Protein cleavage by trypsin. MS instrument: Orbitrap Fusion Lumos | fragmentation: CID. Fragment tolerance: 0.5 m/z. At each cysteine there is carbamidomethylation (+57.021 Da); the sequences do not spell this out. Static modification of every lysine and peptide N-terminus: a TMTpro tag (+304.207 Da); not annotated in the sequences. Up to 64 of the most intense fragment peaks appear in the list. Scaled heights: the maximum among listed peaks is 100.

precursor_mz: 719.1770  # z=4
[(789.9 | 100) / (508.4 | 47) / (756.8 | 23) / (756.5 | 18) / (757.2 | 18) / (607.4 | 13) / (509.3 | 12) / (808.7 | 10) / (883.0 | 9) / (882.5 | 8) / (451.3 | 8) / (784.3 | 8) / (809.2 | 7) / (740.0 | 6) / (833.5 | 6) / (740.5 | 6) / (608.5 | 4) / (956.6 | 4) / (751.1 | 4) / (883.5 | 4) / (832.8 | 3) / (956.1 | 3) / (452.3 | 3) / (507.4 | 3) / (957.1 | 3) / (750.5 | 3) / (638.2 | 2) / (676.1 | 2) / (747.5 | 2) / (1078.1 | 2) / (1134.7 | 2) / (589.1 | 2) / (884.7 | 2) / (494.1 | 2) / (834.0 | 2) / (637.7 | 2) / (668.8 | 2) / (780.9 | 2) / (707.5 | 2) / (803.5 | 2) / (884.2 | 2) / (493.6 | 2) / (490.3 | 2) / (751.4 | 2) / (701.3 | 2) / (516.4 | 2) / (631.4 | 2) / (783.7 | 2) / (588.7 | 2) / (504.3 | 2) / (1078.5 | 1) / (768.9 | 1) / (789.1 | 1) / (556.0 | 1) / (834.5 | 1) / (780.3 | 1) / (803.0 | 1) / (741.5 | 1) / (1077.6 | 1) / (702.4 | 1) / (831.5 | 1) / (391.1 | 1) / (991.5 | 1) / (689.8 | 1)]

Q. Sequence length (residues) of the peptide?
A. The peptide is 18 residues long.

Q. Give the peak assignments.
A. 451.3: y1 +K, 508.4: y2 +G, 607.4: y3 +V, 740.0: b8^2, 883.0: b11^2 +GEV, 956.1: b12^2 +F, 452.3: y1+i, 509.3: y2+i, 608.5: y3+i

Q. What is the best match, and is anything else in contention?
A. NVLSLTNKGEVFNELVGK - confident

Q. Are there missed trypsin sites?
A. 1, located after K8.

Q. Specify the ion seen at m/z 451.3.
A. The signal at m/z 451.3 corresponds to y1, namely the last residue (K), charge 1+.

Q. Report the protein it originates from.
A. Integrin beta-1 (ITGB1, P05556), residues 221 to 238.

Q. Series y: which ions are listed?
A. y1, y2 and y3.